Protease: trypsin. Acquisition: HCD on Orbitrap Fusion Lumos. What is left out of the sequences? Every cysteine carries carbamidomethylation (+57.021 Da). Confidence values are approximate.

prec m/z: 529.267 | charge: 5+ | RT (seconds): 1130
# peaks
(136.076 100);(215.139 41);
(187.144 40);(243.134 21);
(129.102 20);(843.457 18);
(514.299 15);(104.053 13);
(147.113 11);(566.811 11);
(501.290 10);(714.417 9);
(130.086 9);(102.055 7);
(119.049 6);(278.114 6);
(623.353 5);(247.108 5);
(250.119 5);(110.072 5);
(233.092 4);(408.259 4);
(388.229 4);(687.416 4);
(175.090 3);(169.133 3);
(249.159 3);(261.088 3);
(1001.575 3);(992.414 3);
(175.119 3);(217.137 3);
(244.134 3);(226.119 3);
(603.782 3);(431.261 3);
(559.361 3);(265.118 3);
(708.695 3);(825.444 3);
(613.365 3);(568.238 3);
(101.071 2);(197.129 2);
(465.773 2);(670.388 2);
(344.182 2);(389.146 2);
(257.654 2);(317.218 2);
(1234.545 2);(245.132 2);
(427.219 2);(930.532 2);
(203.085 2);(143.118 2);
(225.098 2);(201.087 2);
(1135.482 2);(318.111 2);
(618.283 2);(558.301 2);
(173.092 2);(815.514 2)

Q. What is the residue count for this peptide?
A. A total of 22 residues.

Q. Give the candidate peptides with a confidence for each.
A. LEYNYNSHNVYIMADKQKNGIK
Match confidence: 0.99

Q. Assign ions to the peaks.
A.
* 147.113 = y1
* 317.218 = y3
* 431.261 = y4
* 559.361 = y5
* 687.416 = y6
* 815.514 = y7
* 408.259 = y7^2+
* 930.532 = y8
* 465.773 = y8^2+
* 1001.575 = y9
* 501.290 = y9^2+
* 566.811 = y10^2+
* 623.353 = y11^2+
* 243.134 = b2
* 1135.482 = b9
* 568.238 = b9^2+
* 1234.545 = b10
* 129.102 = y1-18
* 130.086 = y1-17
* 670.388 = y6-17
* 558.301 = y10-17^2+
* 215.139 = a2
* 175.090 = int(MA-28)
* 203.085 = int(MA)
* 217.137 = int(IM-28)
* 225.098 = int(SH)
* 245.132 = int(IM)
* 250.119 = int(YN-28)
* 278.114 = int(YN)
* 318.111 = int(MAD)
* 101.071 = imm. Q
* 102.055 = imm. E
* 104.053 = imm. M
* 110.072 = imm. H
* 136.076 = imm. Y

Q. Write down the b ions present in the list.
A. b2, b9 and b10.

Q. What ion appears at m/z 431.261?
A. Assignment for m/z 431.261: y4, i.e. the last 4 residues (NGIK), charge 1+.